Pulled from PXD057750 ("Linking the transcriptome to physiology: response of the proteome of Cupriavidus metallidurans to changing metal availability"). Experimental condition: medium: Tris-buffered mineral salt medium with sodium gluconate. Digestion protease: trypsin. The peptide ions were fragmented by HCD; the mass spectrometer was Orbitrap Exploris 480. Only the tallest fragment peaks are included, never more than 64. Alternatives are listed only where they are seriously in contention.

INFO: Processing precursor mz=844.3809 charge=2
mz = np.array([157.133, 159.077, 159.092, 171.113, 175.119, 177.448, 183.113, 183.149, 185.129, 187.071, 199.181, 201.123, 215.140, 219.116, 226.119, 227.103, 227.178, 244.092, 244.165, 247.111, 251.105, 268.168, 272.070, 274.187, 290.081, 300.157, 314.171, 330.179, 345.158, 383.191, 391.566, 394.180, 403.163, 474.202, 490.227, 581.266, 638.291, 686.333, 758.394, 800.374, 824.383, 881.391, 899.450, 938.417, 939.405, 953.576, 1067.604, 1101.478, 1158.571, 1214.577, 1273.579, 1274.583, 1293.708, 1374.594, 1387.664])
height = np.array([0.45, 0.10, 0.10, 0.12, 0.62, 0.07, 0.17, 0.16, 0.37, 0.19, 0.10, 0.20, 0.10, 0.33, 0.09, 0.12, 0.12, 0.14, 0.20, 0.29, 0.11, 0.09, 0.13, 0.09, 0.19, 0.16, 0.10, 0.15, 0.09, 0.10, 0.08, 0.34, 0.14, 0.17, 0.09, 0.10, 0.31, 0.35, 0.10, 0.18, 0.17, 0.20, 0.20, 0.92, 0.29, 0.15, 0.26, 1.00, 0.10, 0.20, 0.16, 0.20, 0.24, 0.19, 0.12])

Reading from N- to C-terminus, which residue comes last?
It is arginine (R).

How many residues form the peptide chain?
It has 15 residues.

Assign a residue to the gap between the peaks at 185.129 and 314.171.
The peaks are 129.042 apart, matching glutamate (E) with residue mass 129.043.

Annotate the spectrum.
175.119 y1 | 581.266 y5 | 638.291 y6 | 881.391 y8 | 938.417 y9 | 1101.478 y10 | 1214.577 y11 | 1374.594 y12 | 185.129 b2 | 314.171 b3 | 474.202 b4 | 157.133 a2 | 272.070 internal EC(+57.02)-H2O | 290.081 internal EC(+57.02) | 403.163 internal LEC(+57.02) | 159.092 immonium W

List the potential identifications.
{"ALEC(+57.02)LYGGWGGSFDR": "99%"}